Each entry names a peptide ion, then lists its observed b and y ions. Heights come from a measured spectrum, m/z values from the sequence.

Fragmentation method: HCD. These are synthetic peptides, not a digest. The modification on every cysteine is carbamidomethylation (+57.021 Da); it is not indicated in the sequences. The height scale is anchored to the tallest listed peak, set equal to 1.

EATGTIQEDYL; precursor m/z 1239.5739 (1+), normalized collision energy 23
460.204 = 0.15 <b5>
573.288 = 0.31 <b6>
667.293 = 1.00 <y5>
701.346 = 0.42 <b7>
780.377 = 0.21 <y6>
830.389 = 0.53 <b8>
938.447 = 0.17 <y8>
945.416 = 0.72 <b9>
1039.494 = 0.41 <y9>
1108.479 = 0.89 <b10>

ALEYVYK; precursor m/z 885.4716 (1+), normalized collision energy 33
147.113 = 0.15 <y1>
185.128 = 0.60 <b2>
310.176 = 0.58 <y2>
314.171 = 1.00 <b3>
409.245 = 0.24 <y3>
477.234 = 0.57 <b4>
572.308 = 0.23 <y4>
576.303 = 0.13 <b5>
701.350 = 0.10 <y5>
739.366 = 0.03 <b6>

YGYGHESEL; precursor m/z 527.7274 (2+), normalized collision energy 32
132.102 = 0.92 <y1>
221.092 = 0.57 <b2>
261.145 = 0.03 <y2>
354.143 = 0.05 <b6++>
397.659 = 0.07 <b7++>
417.685 = 0.07 <y7++>
462.180 = 0.05 <b8++>
578.236 = 0.24 <b5>
614.278 = 0.25 <y5>
671.299 = 0.34 <y6>
707.278 = 0.25 <b6>
794.310 = 0.27 <b7>
834.363 = 0.44 <y7>
891.384 = 1.00 <y8>
923.353 = 0.45 <b8>

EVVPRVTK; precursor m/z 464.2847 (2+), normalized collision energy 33
147.113 = 0.20 <y1>
229.118 = 0.31 <b2>
248.160 = 0.06 <y2>
300.695 = 0.17 <y5++>
347.229 = 0.01 <y3>
350.229 = 0.08 <y6++>
503.330 = 0.05 <y4>
600.383 = 1.00 <y5>
699.451 = 0.43 <y6>
781.457 = 0.04 <b7>
798.520 = 0.03 <y7>

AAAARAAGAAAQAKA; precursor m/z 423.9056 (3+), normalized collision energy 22
143.081 = 0.18 <b2>
214.119 = 0.02 <b3>
244.645 = 0.02 <y5++>
280.164 = 0.05 <y6++>
289.187 = 0.02 <y3>
315.682 = 0.01 <y7++>
320.680 = 0.05 <b8++>
356.198 = 0.06 <b9++>
391.717 = 0.03 <b10++>
441.257 = 0.02 <b5>
488.283 = 0.08 <y5>
493.281 = 0.02 <y11++>
512.294 = 0.02 <b6>
528.799 = 0.14 <y12++>
559.320 = 0.06 <y6>
564.318 = 1.00 <y13++>
583.331 = 0.02 <b7>
590.831 = 0.02 <b14++>
599.836 = 0.21 <y14++>
640.353 = 0.07 <b8>
687.378 = 0.03 <y8>
711.390 = 0.09 <b9>
782.427 = 0.03 <b10>

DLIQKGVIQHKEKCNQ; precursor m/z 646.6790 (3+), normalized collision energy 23
147.076 = 0.37 <y1>
229.118 = 0.51 <b2>
261.119 = 0.09 <y2>
342.202 = 0.30 <b3>
403.695 = 0.06 <y6++>
421.150 = 0.05 <y3>
470.261 = 0.10 <b4>
472.224 = 0.23 <y7++>
536.254 = 0.09 <y8++>
566.827 = 0.19 <b10++>
592.796 = 0.18 <y9++>
630.875 = 0.40 <b11++>
642.330 = 0.18 <y10++>
670.841 = 1.00 <y11++>
678.288 = 0.27 <y5>
695.396 = 0.11 <b12++>
734.888 = 0.71 <y12++>
754.446 = 0.09 <b7>
759.444 = 0.17 <b13++>
798.917 = 0.80 <y13++>
806.383 = 0.28 <y6>
839.459 = 0.07 <b14++>
855.459 = 0.53 <y14++>
867.530 = 0.08 <b8>
896.480 = 0.40 <b15++>
943.441 = 0.10 <y7>
995.588 = 0.09 <b9>